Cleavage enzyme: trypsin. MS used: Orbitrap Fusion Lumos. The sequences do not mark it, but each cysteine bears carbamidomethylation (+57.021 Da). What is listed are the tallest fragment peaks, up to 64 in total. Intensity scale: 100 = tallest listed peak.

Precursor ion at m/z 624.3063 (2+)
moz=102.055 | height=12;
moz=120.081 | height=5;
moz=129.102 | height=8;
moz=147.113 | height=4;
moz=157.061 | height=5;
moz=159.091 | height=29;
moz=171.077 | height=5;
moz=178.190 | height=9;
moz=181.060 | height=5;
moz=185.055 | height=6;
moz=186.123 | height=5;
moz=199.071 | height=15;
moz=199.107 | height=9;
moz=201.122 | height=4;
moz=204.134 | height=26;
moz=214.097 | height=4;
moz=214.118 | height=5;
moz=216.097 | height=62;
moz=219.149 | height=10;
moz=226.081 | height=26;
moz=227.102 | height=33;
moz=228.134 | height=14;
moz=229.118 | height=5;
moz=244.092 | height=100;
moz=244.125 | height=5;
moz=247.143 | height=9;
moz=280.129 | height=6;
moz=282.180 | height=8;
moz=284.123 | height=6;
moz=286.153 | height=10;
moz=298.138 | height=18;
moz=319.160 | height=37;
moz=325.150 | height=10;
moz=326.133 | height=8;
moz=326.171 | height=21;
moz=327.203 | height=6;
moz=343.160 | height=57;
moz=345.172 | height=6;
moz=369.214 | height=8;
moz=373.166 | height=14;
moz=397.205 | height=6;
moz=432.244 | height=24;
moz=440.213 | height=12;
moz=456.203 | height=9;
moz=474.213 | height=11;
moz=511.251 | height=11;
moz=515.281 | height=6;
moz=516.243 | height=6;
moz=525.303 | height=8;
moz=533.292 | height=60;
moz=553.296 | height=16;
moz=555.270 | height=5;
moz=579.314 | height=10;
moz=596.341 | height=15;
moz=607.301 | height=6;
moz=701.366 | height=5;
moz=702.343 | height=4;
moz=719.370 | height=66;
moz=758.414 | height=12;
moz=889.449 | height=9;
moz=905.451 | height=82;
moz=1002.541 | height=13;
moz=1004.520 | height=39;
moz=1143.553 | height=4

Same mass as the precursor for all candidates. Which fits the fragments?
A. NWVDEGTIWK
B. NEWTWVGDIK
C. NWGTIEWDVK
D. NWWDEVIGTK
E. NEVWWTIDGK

E; NEVWWTIDGK. In terms of matched b and y ions, the counts are 1 for A, 4 for B, 1 for C, 1 for D and 10 for E.

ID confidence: 99%
Marked peaks: b(2)+ 244.092 | y(7)+ 905.451 | y(6)+ 719.370 | a(2)+ 216.097 | y(5)+ 533.292 | b(3)+ 343.160 | y(8)+ 1004.520 | y(3)+ 319.160 | immonium W 159.091 | y(2)+ 204.134 | b(2)-H2O+ 226.081 | y(4)+ 432.244 | internal WW 373.166 | immonium E 102.055 | internal WWT 474.213 | internal VW 286.153 | b(3)-H2O+ 325.150 | internal WWT-H2O 456.203 | b(3)-NH3+ 326.133 | y(1)-H2O+ 129.102 | internal WW-CO 345.172 | internal WTID 516.243 | y(5)-H2O+ 515.281 | y(6)-H2O+ 701.366 | y(2)-H2O+ 186.123 | internal EV 229.118 | internal EV-CO 201.122 | y(6)-NH3+ 702.343 | y(1)+ 147.113